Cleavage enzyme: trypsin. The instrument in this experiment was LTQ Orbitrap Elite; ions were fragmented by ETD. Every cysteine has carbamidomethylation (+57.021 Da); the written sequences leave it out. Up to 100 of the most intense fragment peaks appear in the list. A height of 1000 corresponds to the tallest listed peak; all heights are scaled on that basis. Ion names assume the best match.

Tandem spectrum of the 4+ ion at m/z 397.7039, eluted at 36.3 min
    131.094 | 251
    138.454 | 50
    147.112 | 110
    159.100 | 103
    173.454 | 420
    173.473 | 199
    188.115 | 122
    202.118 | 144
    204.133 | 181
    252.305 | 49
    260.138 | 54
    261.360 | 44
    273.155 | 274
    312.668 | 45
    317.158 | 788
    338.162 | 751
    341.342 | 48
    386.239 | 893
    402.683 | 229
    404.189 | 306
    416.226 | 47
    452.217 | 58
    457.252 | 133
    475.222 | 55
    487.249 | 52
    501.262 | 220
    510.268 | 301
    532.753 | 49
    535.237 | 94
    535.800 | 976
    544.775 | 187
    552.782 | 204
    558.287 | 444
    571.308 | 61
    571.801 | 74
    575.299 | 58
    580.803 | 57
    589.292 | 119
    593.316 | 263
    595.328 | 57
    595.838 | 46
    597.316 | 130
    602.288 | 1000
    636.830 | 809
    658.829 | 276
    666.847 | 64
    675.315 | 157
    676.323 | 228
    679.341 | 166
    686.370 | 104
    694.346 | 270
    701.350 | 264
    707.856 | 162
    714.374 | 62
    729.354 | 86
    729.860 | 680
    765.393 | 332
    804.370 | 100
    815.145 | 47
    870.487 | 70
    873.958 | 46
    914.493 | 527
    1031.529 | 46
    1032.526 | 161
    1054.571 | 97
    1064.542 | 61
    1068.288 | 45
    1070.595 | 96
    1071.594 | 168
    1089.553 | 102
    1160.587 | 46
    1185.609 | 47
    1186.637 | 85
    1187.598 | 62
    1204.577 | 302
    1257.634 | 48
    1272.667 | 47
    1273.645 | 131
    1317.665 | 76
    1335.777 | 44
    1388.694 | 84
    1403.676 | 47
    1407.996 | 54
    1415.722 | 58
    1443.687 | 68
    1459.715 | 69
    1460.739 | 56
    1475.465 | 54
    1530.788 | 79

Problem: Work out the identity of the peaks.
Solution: 147.112 y1, 204.133 y2, 535.237 y5, 131.094 z1, 188.115 z2, 317.158 z3, 404.189 z4, 675.315 z6, 338.162 z6^2+, 402.683 z7^2+, 452.217 z8^2+, 1031.529 z9, 544.775 z10^2+, 602.288 z11^2+, 658.829 z12^2+, 694.346 z13^2+, 202.118 c2, 273.155 c3, 386.239 c4, 501.262 c5, 558.287 c6, 914.493 c9, 1070.595 c10, 535.800 c10^2+, 1185.609 c11, 593.316 c11^2+, 636.830 c12^2+, 701.350 c13^2+, 729.860 c14^2+, 676.323 z6+H, 1032.526 z9+H, 1089.553 z10+H, 1204.577 z11+H, 1317.665 z12+H, 1388.694 z13+H

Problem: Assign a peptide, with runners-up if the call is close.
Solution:
1. SPALDGKVERDSEGK (very strong, 99%)

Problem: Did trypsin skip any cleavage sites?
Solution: After K7 and R10; 2 in total.

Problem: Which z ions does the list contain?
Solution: z1, z2, z3, z4, z6, z7, z8, z9, z10, z11, z12 and z13.